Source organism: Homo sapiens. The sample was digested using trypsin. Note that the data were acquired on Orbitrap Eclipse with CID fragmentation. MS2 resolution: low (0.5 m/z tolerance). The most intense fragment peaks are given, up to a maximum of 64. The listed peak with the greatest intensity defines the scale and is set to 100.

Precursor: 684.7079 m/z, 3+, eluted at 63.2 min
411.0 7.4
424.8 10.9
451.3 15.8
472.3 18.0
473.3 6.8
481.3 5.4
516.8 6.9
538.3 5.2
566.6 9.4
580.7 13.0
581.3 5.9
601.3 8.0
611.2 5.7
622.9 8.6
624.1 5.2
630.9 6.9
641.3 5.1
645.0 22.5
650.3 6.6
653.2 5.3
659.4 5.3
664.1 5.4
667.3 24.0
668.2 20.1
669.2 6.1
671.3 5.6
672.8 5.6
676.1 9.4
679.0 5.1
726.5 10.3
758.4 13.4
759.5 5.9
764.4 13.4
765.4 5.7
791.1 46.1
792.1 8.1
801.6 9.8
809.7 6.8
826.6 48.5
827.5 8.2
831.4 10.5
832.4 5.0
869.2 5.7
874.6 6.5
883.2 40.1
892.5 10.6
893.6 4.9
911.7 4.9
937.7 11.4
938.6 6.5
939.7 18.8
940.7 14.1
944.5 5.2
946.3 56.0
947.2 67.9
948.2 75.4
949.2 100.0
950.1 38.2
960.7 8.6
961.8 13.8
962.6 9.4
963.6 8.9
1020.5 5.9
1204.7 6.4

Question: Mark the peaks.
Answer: y4 (472.3), y5 (601.3), y6 (764.4), y7 (892.5), y8 (1020.5), y10 (1204.7), y11^2+ (667.3), b4^2+ (424.8), b5 (961.8), b5^2+ (481.3), b6^2+ (516.8), b7^2+ (580.7), b8^2+ (645.0), b9^2+ (726.5), b10^2+ (791.1), b11^2+ (826.6), b12^2+ (883.2), b13^2+ (939.7), b4-NH3 (831.4), b5-NH3 (944.5), y4 iso1 (473.3), y6 iso1 (765.4), b4-NH3 iso1 (832.4), y7 iso1 (893.6), b5 iso1 (962.6)

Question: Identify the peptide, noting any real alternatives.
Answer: [TMTpro]-EREELAQQYEAILR (near certain, 99%)

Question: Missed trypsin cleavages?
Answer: Yes: after R2 (1 in all).

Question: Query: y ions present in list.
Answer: y4, y5, y6, y7, y8, y10 and y11.

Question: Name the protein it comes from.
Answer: Synaptic vesicle glycoprotein 2A (SV2A, Q7L0J3), residues 144 to 157.